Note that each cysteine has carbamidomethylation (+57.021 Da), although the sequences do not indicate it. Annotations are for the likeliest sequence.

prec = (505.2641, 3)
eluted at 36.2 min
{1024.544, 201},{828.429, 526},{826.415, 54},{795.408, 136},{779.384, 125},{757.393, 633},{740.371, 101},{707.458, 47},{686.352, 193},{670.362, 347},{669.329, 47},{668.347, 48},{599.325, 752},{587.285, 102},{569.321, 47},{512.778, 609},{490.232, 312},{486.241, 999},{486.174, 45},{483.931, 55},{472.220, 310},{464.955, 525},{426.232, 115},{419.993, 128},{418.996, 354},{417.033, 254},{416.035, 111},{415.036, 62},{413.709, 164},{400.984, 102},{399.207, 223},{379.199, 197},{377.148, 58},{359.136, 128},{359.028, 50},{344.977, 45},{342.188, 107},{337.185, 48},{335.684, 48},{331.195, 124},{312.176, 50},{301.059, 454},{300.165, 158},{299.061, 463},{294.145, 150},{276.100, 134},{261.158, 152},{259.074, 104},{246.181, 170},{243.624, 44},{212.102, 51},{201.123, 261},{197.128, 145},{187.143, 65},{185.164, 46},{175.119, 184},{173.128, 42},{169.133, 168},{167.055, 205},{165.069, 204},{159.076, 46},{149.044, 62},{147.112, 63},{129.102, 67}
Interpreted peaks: 159.076 = internal-AS | 169.133 = internal-PV-28 | 173.128 = internal-LS-28 | 175.119 = y1 | 197.128 = internal-PV | 201.123 = internal-LS | 212.102 = b2-64 | 243.624 = y4(2+) | 259.074 = b2-17 | 276.100 = b2 | 300.165 = y5(2+) | 312.176 = y2 | 335.684 = y6(2+) | 359.136 = b3-18 | 377.148 = b3 | 379.199 = y7(2+) | 399.207 = y3 | 426.232 = b4-64 | 472.220 = b4-18 | 483.931 = precursor-64(3+) | 486.241 = y4 | 490.232 = b4 | 512.778 = y10(2+) | 569.321 = y11(2+) | 587.285 = b5 | 599.325 = y5 | 668.347 = b6-18 | 669.329 = b6-17 | 670.362 = y6 | 686.352 = b6 | 757.393 = b7 | 826.415 = b8-18 | 828.429 = y8 | 1024.544 = y10
Best hit: M[Oxidation]QTLPVASALSSHR
Confidence: firm
Runners-up: none in contention
PTMs: oxidation on M1
Chemical formula: C63H108N20O21S
Theoretical neutral mass: 1512.7719 Da
Error: -0.9 ppm
Share of listed intensity explained: 61%
Order taken from the database: M1-Q2

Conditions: The sample under study is from Homo sapiens. Fragmentation mode: HCD.